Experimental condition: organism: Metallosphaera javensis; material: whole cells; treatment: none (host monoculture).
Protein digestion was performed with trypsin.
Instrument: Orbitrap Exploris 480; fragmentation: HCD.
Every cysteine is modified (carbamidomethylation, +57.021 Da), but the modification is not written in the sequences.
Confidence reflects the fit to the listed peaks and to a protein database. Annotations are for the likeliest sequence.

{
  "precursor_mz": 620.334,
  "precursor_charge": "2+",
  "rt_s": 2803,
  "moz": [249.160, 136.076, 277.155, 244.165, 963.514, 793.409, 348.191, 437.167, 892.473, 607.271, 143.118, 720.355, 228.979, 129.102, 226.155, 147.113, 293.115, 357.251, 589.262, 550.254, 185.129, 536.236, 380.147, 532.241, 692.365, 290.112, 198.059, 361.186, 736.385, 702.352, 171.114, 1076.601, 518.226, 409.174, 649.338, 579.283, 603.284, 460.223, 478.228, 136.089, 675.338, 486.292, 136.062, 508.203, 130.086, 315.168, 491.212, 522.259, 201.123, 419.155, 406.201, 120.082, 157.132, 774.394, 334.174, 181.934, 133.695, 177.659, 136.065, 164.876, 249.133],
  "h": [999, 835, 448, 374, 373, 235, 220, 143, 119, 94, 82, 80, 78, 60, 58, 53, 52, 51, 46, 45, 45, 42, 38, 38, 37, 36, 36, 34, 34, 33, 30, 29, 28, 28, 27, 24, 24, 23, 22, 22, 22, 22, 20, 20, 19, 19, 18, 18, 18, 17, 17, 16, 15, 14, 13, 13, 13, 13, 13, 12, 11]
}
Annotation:
| m/z | ion |
|---|---|
| 147.113 | y1+ |
| 244.165 | y2+ |
| 357.251 | y3+ |
| 486.292 | y4+ |
| 736.385 | y6+ |
| 793.409 | y7+ |
| 892.473 | y8+ |
| 963.514 | y9+ |
| 1076.601 | y10+ |
| 277.155 | b2+ |
| 348.191 | b3+ |
| 129.102 | y1-H2O+ |
| 130.086 | y1-NH3+ |
| 226.155 | y2-H2O+ |
| 249.160 | a2+ |
| 143.118 | internal-AV-CO |
| 157.132 | internal-IA-CO |
| 171.114 | internal-AV |
| 185.129 | internal-IA |
| 293.115 | internal-YE |
| 315.168 | internal-AVGS |
| 380.147 | internal-SYE |
| 437.167 | internal-GSYE |
| 136.076 | imm. Y |
Match: YIAVGSYEIPK
ID confidence: 99%
PTMs: none; Elemental formula: C59H90N12O17; Monoisotopic mass: 1238.6547 Da; Share of listed intensity explained: 80%; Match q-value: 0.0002; Observed mass: 1238.653 Da